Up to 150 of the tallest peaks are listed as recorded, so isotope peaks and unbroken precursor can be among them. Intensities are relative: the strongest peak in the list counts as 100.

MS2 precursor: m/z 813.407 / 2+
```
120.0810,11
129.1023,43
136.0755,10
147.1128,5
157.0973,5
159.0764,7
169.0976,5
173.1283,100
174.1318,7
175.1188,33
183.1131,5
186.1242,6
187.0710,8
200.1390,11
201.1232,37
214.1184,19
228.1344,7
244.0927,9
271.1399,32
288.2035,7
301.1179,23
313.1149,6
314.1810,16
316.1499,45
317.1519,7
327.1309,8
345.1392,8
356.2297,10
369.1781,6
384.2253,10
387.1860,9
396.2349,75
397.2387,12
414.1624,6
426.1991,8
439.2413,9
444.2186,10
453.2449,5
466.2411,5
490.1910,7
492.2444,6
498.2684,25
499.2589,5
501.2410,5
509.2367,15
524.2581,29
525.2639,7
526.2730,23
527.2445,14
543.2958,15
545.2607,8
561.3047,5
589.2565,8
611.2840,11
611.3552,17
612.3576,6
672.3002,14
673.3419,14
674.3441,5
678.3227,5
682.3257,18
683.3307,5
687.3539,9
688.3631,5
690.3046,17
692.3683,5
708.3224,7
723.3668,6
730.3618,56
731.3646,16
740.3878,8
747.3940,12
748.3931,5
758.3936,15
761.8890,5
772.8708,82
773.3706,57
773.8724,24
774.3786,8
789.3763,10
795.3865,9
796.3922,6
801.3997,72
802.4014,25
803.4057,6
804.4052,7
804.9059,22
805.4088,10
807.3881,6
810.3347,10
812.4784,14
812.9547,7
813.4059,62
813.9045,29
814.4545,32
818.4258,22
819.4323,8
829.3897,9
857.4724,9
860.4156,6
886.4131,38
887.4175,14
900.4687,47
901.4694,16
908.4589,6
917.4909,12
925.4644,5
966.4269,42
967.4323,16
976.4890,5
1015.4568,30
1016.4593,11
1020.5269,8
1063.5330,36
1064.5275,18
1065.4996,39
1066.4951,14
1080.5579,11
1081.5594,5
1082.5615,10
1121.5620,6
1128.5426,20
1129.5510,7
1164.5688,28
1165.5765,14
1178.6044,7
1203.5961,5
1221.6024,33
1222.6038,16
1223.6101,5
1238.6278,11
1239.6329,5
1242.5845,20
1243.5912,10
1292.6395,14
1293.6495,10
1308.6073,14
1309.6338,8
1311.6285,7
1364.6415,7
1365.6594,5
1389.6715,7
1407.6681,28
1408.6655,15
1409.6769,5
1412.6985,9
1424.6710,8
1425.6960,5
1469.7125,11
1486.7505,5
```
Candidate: (+57.02)-VGGLNLEGFASPHDR
Confidence: 80%
Measured neutral mass: 1624.799 Da
Fragment ions:
ion	m/z
y1	175.12
y4	524.26
y5	611.28
y6	682.33
y7	829.39
y8	886.41
y9	1015.46
y10	1128.54
y11	1242.58
y13	1412.70
y14	1469.71
b1	157.10
b2	214.12
b3	271.14
b4	384.23
b5	498.27
b6	611.36
b7	740.39
b7-NH3	723.37
a1	129.10
a2	186.12
a4	356.23
precursor-H2O^2+	804.41
precursor^2+	813.41
internal-GGL	228.13
imm F	120.08
y4 13C	525.26
b6 13C	612.36
y6 13C	683.33
precursor^2+ 13C	813.90
y8 13C	887.42
y9 13C	1016.46
y10 13C	1129.55
y11 13C	1243.59

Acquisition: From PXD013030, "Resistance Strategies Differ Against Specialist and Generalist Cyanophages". The sample: organism: Synechococcus; treatment: cyanophage infection. Peptides were produced with trypsin as the protease. The instrument in this experiment was Q Exactive; ions were fragmented by HCD.